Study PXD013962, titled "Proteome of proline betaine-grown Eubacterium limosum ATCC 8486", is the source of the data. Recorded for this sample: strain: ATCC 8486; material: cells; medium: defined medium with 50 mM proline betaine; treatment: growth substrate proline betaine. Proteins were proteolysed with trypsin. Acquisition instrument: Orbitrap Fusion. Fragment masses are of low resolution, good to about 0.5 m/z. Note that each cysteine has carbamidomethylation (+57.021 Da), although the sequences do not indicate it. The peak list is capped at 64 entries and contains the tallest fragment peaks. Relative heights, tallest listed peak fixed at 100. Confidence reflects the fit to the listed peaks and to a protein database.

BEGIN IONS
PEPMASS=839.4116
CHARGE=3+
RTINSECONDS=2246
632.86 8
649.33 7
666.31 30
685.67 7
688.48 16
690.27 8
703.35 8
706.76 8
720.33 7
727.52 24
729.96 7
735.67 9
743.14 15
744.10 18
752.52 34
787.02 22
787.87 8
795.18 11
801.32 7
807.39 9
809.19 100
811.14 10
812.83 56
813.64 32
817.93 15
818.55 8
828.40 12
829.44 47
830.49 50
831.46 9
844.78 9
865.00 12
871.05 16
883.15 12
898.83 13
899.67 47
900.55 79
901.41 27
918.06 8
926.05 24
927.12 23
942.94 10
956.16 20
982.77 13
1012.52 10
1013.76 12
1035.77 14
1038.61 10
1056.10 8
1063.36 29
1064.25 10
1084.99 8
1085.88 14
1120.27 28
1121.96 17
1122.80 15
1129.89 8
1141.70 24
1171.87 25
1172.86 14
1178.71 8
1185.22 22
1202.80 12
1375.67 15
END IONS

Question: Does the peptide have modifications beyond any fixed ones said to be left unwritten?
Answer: No, there is none to report.

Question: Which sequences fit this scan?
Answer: YDITNLYNHLQQIAYDNYVR
How sure: 99%

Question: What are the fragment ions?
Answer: 666.31 y5 | 829.44 y6 | 900.55 y7 | 1013.76 y8 | 1141.70 y9 | 1012.52 y16^2 | 1063.36 y17^2 | 720.33 b6 | 1375.67 b11 | 688.48 b11^2 | 752.52 b12^2 | 809.19 b13^2 | 844.78 b14^2 | 926.05 b15^2 | 1121.96 b18^2 | 1171.87 b19^2 | 649.33 y5-NH3 | 901.41 y7 13C

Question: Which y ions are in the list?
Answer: y5, y6, y7, y8, y9, y16 and y17.

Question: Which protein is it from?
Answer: Bacterial Pleckstrin homology domain-containing protein (ELLFYP34_00402, A0A6N3FG34), residues 141 to 160; it is shared, with other genes numbering 1.

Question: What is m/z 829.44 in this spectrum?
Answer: It is y6 at m/z 829.44: the last 6 residues (YDNYVR), charge 1+.